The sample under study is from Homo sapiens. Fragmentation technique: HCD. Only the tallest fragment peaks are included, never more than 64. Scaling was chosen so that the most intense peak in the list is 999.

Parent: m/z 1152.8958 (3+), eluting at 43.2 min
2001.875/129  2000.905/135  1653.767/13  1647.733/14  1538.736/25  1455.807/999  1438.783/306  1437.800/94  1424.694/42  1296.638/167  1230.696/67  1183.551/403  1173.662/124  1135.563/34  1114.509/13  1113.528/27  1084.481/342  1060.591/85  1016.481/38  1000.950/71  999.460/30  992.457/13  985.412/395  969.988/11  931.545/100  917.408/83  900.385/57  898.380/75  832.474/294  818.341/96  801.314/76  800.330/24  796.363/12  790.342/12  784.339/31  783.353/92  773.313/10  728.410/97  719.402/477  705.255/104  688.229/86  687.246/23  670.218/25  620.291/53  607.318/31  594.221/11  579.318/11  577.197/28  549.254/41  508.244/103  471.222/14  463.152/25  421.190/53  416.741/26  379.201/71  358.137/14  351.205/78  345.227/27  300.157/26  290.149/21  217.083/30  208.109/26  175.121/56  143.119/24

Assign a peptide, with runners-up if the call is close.
KIGLIQFC(cam)LSAPKTDMDNQIVVSDYAQMDR 90%

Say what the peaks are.
- y10, 1183.551
- y8, 985.412
- y9, 1084.481
- y11, 1296.638
- y17, 2000.905
- y6, 783.353
- y7, 898.380
- y17^2, 1000.950
- y1, 175.121
- y3, 421.190
- y5, 620.291
- y12, 1424.694
- y4, 549.254
- y19^2, 1113.528
- int(TDMD), 463.152
- y13, 1538.736
- y2, 290.149
- int(DNQ), 358.137
- int(DNQI), 471.222
- y14, 1653.767